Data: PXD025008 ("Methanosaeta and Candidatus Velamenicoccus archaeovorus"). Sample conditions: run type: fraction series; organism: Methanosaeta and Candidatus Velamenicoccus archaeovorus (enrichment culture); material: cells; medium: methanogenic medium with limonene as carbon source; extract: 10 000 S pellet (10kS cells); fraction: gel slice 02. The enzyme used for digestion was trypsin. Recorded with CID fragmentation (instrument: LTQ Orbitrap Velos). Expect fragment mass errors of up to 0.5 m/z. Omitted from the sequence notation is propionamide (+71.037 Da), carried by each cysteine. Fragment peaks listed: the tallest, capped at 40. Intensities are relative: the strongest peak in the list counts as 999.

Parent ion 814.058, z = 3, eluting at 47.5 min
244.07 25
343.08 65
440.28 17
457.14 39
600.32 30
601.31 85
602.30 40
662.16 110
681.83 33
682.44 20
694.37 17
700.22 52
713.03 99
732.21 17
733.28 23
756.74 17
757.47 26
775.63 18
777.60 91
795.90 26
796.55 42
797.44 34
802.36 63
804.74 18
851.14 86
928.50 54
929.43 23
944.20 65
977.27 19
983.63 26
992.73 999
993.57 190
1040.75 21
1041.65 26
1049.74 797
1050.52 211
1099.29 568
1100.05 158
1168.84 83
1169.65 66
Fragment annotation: b2 = 244.07; b3 = 343.08; b4 = 457.14; y17(3+) = 662.16; y18(3+) = 700.22; y13(2+) = 713.03; y6 = 732.21; y19(3+) = 733.28; y14(2+) = 777.60; b14-H2O(2+) = 796.55; y15(2+) = 851.14; y8 = 928.50; y8 13C = 929.43; y16(2+) = 944.20; y17-H2O(2+) = 983.63; y17(2+) = 992.73; y18(2+) = 1049.74; y19(2+) = 1099.29
Match: NEVNPWFEGRGPEPVEDNVQK
Certainty: 99%
Competing matches: none close
Mods: none
Matched intensity: 72%
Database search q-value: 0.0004
Residues the ladder does not order: N1-E2, G9-E13, P14-V15, E16-K21